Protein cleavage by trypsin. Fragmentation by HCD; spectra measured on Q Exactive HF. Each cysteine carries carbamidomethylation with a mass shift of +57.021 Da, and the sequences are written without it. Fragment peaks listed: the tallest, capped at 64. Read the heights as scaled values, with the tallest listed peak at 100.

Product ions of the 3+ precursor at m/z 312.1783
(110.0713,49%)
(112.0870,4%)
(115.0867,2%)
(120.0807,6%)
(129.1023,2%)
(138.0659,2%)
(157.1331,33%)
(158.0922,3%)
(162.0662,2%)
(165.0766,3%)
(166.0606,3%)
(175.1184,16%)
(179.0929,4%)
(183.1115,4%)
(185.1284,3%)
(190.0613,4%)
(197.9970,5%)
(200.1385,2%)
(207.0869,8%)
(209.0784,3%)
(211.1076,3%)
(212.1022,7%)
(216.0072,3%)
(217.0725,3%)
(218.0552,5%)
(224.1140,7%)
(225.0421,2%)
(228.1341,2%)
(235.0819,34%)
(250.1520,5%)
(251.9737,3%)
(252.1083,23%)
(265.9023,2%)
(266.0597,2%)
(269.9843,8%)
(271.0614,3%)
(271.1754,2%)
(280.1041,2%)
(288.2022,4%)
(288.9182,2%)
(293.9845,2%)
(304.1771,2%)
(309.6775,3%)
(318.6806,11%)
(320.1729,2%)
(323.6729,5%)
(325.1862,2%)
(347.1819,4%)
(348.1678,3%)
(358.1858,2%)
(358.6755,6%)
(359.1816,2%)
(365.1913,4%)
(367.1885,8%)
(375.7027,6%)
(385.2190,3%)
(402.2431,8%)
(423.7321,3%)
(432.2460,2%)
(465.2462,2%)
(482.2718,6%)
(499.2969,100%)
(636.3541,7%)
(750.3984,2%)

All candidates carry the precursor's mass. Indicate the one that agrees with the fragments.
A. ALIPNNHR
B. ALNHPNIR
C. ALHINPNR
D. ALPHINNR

Choice B, ALNHPNIR.

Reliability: secure
Fragment matches:
ion	m/z
y1	175.1184
y2	288.2022
y3	402.2431
y4	499.2969
y4²⁺	250.1520
y5	636.3541
y5²⁺	318.6806
y6	750.3984
y6²⁺	375.7027
y7²⁺	432.2460
b2	185.1284
y1-NH3	158.0922
y3-NH3	385.2190
y4-NH3	482.2718
y6-NH3²⁺	367.1885
y7-NH3²⁺	423.7321
a2	157.1331
a3	271.1754
int(LN-CO)	200.1385
int(PN)	212.1022
int(NH-CO)	224.1140
int(LN)	228.1341
int(NH)	252.1083
int(PNI)	325.1862
int(LNH)	365.1913
H immonium	110.0713
R-NH3 immonium	112.0870